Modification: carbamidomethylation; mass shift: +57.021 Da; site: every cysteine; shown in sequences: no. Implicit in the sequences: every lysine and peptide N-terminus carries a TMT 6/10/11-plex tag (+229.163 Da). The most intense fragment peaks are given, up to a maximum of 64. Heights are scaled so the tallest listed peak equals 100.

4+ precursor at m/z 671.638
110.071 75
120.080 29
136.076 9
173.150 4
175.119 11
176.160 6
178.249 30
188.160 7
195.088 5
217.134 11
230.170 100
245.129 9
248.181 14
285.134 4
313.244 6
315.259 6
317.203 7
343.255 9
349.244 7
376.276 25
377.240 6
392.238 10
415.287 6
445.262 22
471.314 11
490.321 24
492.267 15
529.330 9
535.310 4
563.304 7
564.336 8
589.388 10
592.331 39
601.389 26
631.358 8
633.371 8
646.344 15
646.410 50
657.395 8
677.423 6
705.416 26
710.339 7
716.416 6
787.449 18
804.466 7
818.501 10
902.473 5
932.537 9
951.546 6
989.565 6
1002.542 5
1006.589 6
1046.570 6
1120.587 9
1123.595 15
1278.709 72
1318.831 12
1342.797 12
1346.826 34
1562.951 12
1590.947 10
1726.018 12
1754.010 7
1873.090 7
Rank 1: SQFLINGKPFYFHGVNK 0.99
Modified residues: only the fixed ones
Matched intensity: 60%
Bond coverage: 15 of 16
Source protein: Beta-glucuronidase (GUSB, P08236)
Taxon: Homo sapiens
Neutral mass: 2682.523 Da
Annotation: y1 +K at 376.276; y2 +N at 490.321; y3 +V at 589.388; y4 +G at 646.410; y5(2+) +H at 392.238; b1 +S at 317.203; b2 +Q at 445.262; b3 +F at 592.331; b4 +L at 705.416; b5 +I at 818.501; b6 +N at 932.537; b7 +G at 989.565; b8 +K at 1346.826; b10 +PF at 1590.947; b11 +Y at 1754.010; a3 at 564.336; a4 at 677.423; a8 at 1318.831; a10 at 1562.951; a11 at 1726.018; internal-HG at 195.088; internal-PF-CO at 217.134; internal-PF at 245.129; internal-FH at 285.134; internal-GK at 415.287; internal-NGK at 529.330; immonium H at 110.071; immonium F at 120.080; immonium Y at 136.076; tag ion at 230.170

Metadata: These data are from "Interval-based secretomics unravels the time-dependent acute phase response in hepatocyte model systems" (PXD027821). The sample originates from Homo sapiens. enzyme=trypsin. The instrument was Q Exactive.